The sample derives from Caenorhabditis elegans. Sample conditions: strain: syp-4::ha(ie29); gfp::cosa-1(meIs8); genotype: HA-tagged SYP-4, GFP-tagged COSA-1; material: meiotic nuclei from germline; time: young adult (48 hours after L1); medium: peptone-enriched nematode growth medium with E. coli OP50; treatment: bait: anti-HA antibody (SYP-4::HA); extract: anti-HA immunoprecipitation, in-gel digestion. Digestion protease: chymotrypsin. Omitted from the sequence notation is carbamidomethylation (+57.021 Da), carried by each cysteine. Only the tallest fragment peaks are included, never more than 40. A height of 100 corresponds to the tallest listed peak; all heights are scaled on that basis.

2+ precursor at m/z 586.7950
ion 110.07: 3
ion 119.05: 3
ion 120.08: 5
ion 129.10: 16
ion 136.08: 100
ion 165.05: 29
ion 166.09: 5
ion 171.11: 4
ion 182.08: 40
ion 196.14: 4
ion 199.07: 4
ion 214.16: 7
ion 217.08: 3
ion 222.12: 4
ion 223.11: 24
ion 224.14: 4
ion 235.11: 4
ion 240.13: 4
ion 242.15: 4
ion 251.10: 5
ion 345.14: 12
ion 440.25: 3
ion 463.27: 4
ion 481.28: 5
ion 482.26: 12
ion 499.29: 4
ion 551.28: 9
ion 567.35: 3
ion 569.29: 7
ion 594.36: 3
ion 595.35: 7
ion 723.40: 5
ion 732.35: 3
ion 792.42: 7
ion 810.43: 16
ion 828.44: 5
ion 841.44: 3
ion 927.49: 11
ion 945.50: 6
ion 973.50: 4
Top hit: QLKEIESYY
Confidence: very high
Formula: C54H81N11O18
Monoisotopic mass: 1171.5761 Da
Precursor mass error: -0.6 ppm
Bonds covered: 4 of 8
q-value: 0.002
Source protein: Eukaryotic initiation factor 4A (inf-1, P27639)
Organism: Caenorhabditis elegans
Precursor neutral mass: 1171.575 Da
Specificity: one end was not made by the enzyme
Order not shown by the fragments: Q1-L2, K3-E4, I5-S7
Fragment ions: 136.08 = imm(Y), 182.08 = y1, 199.07 = int ES-H2O, 214.16 = a2, 217.08 = int ES, 223.11 = int SY-CO, 224.14 = b2-H2O, 242.15 = b2, 251.10 = int SY, 345.14 = y2, 481.28 = b4-H2O, 482.26 = b4-NH3, 499.29 = b4, 594.36 = b5-H2O, 595.35 = b5-NH3, 723.40 = b6-H2O, 810.43 = b7-H2O, 828.44 = b7, 973.50 = b8-H2O